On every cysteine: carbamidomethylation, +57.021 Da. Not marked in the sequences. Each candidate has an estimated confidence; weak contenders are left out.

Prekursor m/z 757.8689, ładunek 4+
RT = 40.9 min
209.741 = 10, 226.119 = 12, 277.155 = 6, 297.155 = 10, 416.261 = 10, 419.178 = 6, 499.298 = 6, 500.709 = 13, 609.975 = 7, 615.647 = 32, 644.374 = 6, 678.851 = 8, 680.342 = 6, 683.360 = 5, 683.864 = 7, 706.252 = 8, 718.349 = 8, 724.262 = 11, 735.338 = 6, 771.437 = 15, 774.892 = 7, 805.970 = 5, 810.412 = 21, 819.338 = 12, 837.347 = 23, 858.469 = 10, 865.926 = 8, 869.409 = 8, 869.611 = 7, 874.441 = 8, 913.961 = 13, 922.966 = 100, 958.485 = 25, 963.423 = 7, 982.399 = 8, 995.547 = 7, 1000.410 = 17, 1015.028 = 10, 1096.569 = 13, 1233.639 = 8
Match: AM(ox)M(ox)EQTIYLAPQAISDHTHSPEAVLSR (99%)
Modifications: oxidation on M2 and oxidation on M3
Precursor mass error: +1.2 ppm
Bonds covered: 13 of 26
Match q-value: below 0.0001
Species: Cupriavidus necator
Observed mass: 3027.446 Da
Order taken from the database: A1-T6, S15-D16, T18-H19, P21-R27
Identified fragments: y7 771.44, y8 858.47, y10 1096.57, y11 1233.64, y13(2+) 718.35, y14(2+) 774.89, y15(2+) 810.41, y16(2+) 874.44, y17(2+) 922.97, y17(3+) 615.65, y18(2+) 958.49, y19(2+) 1015.03, b6 724.26, b7 837.35, b8 1000.41, y16-NH3(2+) 865.93, y17-H2O(2+) 913.96, b6-H2O 706.25, b7-H2O 819.34, b8-H2O 982.40, internal-PQ 226.12, internal-IY 277.16, internal-APQ 297.16

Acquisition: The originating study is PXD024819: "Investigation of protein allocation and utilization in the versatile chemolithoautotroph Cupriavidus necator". The analysed material came from Cupriavidus necator H16. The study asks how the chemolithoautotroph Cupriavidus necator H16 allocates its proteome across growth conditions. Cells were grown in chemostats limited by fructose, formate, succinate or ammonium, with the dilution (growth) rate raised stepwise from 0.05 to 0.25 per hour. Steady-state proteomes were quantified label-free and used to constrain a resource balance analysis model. Recorded for this sample: strain: H16 (DSM 428); genome: GCA_000009285.2; material: whole cells; setting: chemostat steady state; medium: minimal medium, ammonium limitation (fructose carbon source); dilution rate: 0.20 per hour. For digestion, trypsin was used. The fragmentation method was HCD, and the measurements were made on Q Exactive HF.